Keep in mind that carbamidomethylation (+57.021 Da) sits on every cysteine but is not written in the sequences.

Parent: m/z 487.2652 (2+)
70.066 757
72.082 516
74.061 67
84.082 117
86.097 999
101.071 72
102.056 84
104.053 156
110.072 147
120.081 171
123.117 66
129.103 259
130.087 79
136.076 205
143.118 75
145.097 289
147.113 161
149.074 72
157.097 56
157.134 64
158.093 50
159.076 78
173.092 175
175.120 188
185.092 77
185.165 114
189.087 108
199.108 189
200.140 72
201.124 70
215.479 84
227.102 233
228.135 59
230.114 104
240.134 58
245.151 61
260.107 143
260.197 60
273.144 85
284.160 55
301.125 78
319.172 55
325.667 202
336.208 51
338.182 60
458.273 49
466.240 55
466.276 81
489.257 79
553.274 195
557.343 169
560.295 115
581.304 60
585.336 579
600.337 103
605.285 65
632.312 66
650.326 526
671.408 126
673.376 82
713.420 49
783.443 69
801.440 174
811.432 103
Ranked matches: {"TAGALAWGAR": 0.99}
Mods: none | Chemical formula: C43H68N14O12 | Theoretical neutral mass: 972.5141 Da | Error: +1.8 ppm | Bond coverage: 6 of 9 | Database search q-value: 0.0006 | From protein: Uncharacterized protein (Esi_0387_0002, D7FZT4) | Order not fixed by the main ion series: T1-A2, W7-A9
Assignments:
ion	m/z
y1	175.12
y4	489.26
y5	560.30
y6	673.38
y8	801.44
b2	173.09
b3	230.11
y1-NH3	158.09
a1	74.06
a2	145.10
imm. L/I	86.10

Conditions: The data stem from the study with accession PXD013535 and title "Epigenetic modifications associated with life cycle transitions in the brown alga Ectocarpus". Species: Ectocarpus siliculosus. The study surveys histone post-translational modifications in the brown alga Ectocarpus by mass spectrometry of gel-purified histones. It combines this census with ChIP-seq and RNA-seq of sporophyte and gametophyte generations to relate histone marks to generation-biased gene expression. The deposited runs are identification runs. The sample: strain: Ec32; material: histones from isolated nuclei; extract: acid-extracted histones, SDS-PAGE gel band, protease digest. Protein digestion was performed with trypsin. Spectra were recorded on Q Exactive HF-X using HCD fragmentation.